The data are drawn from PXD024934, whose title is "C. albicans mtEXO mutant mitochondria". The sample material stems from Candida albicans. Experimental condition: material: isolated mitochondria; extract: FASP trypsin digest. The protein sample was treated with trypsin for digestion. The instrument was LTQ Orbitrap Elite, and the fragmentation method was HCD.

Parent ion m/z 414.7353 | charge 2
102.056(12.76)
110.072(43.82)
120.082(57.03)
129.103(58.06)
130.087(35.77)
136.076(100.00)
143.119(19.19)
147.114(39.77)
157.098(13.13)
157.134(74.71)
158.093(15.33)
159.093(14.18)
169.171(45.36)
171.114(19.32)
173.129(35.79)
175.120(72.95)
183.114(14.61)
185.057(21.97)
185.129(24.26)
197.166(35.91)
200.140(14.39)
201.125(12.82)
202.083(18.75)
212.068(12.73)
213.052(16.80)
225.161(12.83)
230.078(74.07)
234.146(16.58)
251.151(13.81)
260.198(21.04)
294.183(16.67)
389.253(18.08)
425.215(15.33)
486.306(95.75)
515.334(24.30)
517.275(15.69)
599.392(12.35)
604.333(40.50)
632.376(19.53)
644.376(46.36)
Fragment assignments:
m/z 175.120: y1
m/z 389.253: y3
m/z 486.306: y4
m/z 599.392: y5
m/z 230.078: b2
m/z 158.093: y1-NH3
m/z 212.068: b2-H2O
m/z 213.052: b2-NH3
m/z 202.083: a2
Best hit: DNLPTLR, 0.98
Mods: none; Chemical formula: C35H61N11O12; Calculated mass: 827.4501 Da; Precursor mass error: +7.1 ppm; Matched intensity: 26%; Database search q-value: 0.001; Organism: Candida albicans; Measured neutral mass: 827.456 Da; Stretches of unproven order: D1-N2, T5-L6